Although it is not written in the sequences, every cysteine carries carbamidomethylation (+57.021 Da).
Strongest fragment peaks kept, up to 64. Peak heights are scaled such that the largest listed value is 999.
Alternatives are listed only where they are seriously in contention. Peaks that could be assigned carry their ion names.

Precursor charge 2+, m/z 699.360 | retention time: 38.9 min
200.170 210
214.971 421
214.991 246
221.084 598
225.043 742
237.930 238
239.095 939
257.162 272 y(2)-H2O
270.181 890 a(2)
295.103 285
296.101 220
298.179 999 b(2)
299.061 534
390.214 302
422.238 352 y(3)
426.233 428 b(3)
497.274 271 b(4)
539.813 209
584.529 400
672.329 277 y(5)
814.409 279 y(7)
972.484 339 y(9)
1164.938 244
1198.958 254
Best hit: PK[+72.0211]QASAASYFQK
Conf.: high, 90%
Modifications: lactylation on K2 | Elemental formula: C63H96N16O20 | Share of listed intensity explained: 41% | Backbone bonds with an ion: 6 of 11 | Protein: WD repeat and HMG-box DNA-binding protein 1 (WDHD1, O75717) | Residues: 970-981 | Species: Homo sapiens | Measured neutral mass: 1396.705 Da | Residues the ladder does not order: P1-K2, S8-Y9, F10-K12

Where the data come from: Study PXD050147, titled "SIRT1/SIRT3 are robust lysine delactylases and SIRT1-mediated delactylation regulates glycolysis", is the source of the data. The sample analysed here came from Homo sapiens. Recorded for this sample: strain: HepG2; material: cells; health: hepatoblastoma; genotype: SIRT1 knockout; extract: lysine lactylation peptide enrichment (pan anti-Kla). For digestion, trypsin was used. Precursors were fragmented using HCD; instrument: Q Exactive HF.